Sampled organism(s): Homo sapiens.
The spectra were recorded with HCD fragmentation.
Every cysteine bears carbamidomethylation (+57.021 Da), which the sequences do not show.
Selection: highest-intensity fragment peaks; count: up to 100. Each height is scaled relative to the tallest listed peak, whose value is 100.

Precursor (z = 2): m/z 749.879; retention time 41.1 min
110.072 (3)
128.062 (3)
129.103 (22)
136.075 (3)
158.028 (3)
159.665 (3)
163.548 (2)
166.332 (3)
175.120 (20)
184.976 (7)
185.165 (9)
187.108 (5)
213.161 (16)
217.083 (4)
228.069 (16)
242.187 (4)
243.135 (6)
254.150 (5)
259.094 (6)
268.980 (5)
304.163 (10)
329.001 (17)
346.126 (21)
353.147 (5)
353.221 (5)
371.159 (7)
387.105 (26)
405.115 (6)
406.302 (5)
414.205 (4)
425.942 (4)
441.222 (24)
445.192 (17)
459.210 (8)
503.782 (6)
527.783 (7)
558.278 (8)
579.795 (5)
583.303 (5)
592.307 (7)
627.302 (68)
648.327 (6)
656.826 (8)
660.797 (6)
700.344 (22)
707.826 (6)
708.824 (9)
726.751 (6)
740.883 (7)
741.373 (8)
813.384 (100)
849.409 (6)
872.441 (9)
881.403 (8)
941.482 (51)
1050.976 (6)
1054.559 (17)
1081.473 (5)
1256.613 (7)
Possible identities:
* VSEELKWWHER	almost certain, 99%
Modifications: none; Calculated monoisotopic mass: 1497.7365 Da; Organism: Homo sapiens; Measured neutral mass: 1497.743 Da
Fragment matches: 110.072 (H immonium), 175.120 (y1), 187.108 (b2), 217.083 (internal-SE), 242.187 (internal-LK), 243.135 (internal-EL), 259.094 (internal-EE), 304.163 (y2), 346.126 (internal-SEE), 441.222 (y3), 445.192 (b4), 459.210 (internal-SEEL), 527.783 (y7++), 558.278 (b5), 583.303 (y8-H2O++), 592.307 (y8++), 627.302 (y4), 656.826 (y9++), 700.344 (y10++), 741.373 (precursor-NH3++), 813.384 (y5), 941.482 (y6), 1054.559 (y7)